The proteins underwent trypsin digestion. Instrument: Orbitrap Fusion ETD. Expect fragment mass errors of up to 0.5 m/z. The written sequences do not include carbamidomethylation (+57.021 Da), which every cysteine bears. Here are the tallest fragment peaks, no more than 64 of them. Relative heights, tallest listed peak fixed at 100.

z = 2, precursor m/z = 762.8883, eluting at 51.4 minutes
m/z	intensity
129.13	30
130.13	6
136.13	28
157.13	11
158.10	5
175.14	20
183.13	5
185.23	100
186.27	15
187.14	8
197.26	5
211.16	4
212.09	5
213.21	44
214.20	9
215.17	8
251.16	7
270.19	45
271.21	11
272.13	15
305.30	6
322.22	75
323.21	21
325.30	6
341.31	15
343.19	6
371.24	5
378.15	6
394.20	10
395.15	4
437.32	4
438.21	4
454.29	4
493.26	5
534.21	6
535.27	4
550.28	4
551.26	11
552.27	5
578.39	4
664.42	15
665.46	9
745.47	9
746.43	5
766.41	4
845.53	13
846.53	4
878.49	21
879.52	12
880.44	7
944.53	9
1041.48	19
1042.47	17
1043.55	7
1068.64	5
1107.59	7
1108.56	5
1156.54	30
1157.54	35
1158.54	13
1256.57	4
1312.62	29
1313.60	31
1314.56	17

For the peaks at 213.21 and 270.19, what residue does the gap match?
The residue mass of glycine (G) is 57.02, which matches the gap of 56.98.

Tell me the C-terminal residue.
Arginine (R)

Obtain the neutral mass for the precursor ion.
Take the m/z, subtract 1.00728, multiply what remains by 2, and you get 1523.762 Da.

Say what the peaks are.
  175.14 y1 +R
  322.22 y2 +F
  437.32 y3 +D
  551.26 y4 +N
  664.42 y5 +I
  878.49 y7 +DV
  1041.48 y8 +Y
  1156.54 y9 +D
  1312.62 y11 +GV
  213.21 b2 +IV
  270.19 b3 +G
  157.13 y1-H2O
  305.30 y2-NH3
  534.21 y4-NH3
  745.47 y6-H2O
  185.23 a2
  341.31 a4
  136.13 imm. Y
  552.27 y4 13C
  879.52 y7 13C

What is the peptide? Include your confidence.
IVGVDYDVINDFR 0.99

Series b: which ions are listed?
b2 and b3.

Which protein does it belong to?
Uncharacterized protein (UN65_10190, A0AAI8CIJ8, Flavobacterium columnare), residues 1392 to 1404.

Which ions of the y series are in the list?
y1, y2, y3, y4, y5, y7, y8, y9 and y11.